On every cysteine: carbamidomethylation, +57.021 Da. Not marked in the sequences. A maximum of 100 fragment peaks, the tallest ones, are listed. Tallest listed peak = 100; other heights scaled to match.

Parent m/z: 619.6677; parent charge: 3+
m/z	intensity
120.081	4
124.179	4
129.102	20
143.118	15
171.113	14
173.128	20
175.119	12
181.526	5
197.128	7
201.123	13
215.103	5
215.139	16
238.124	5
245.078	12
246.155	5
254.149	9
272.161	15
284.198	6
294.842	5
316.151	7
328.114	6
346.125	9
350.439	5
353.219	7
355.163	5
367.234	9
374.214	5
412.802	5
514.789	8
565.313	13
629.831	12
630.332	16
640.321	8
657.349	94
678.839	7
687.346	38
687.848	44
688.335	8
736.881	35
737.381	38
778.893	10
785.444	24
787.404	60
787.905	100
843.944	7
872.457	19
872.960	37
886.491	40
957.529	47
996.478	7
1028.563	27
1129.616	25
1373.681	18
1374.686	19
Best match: LGITVDETAATKPWQAR
Probability: 99%
Molecular formula: C82H133N23O26; Calculated mass: 1855.9792 Da; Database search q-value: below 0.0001; From protein: Transmembrane protein (TGME49_241240, S8GFM4); Species: Toxoplasma gondii; Neutral mass: 1855.981 Da; Residues whose order the peaks leave open: P13-W14
Assignments:
| m/z | ion |
|---|---|
| 175.119 | y1 |
| 246.155 | y2 |
| 374.214 | y3 |
| 657.349 | y5 |
| 785.444 | y6 |
| 886.491 | y7 |
| 957.529 | y8 |
| 1028.563 | y9 |
| 514.789 | y9^2+ |
| 1129.616 | y10 |
| 565.313 | y10^2+ |
| 629.831 | y11^2+ |
| 1373.681 | y12 |
| 687.346 | y12^2+ |
| 736.881 | y13^2+ |
| 787.404 | y14^2+ |
| 843.944 | y15^2+ |
| 872.457 | y16^2+ |
| 171.113 | b2 |
| 284.198 | b3 |
| 640.321 | y5-17 |
| 678.839 | y12-17^2+ |
| 778.893 | y14-17^2+ |
| 367.234 | b4-18 |
| 143.118 | a2 |
| 173.128 | int(TV-28) |
| 197.128 | int(IT-18) |
| 201.123 | int(TV) |
| 215.103 | int(VD) |
| 215.139 | int(IT) |
| 245.078 | int(DE) |
| 254.149 | int(GIT-18) |
| 272.161 | int(GIT) |
| 316.151 | int(TVD) |
| 328.114 | int(DET-18) |
| 346.125 | int(DET) |
| 630.332 | y11^2+ M+1 |
| 687.848 | y12^2+ M+1 |
| 737.381 | y13^2+ M+1 |
| 787.905 | y14^2+ M+1 |
| 872.960 | y16^2+ M+1 |
| 1374.686 | y12 M+1 |

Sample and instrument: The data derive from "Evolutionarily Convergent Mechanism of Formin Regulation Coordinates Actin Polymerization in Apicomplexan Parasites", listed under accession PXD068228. Organism(s): Toxoplasma gondii ME49. Sample conditions: strain: ME49; extract: in-gel tryptic digest. Peptides were generated by digestion with trypsin. Instrument | Orbitrap Eclipse.